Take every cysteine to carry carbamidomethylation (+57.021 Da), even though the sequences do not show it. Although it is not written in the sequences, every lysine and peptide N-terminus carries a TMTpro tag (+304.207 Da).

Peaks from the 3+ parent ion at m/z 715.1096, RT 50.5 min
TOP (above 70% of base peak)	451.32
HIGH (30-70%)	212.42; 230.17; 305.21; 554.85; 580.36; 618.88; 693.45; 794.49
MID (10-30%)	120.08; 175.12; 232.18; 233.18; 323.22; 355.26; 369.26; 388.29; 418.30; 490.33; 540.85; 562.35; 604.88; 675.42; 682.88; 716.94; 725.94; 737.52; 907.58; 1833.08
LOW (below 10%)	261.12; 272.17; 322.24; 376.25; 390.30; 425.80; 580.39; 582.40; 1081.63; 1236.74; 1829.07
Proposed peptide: KIEEQITLEK
Est. probability: 0.50
Alternative assignments: KIEEQLTLEK (0.50)
I/L variants: identical fragment masses.
Precursor neutral mass: 2142.307 Da
Fragment ions (top candidate): 305.21 [cleaved tag], 369.26 [b1++], 425.80 [b2++], 451.32 [y1], 490.33 [b3++], 554.85 [b4++], 562.35 [y2-H2O], 580.36 [y2], 618.88 [b5++], 675.42 [b6++], 693.45 [y3], 716.94 [b7-H2O++], 725.94 [b7++], 737.52 [b1], 794.49 [y4], 907.58 [y5], 1236.74 [b5]

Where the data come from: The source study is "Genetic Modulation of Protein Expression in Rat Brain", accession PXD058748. Derived from Rattus norvegicus. Sample conditions: material: whole brain. The proteins underwent trypsin digestion. Instrument and fragmentation method: Orbitrap Fusion, HCD.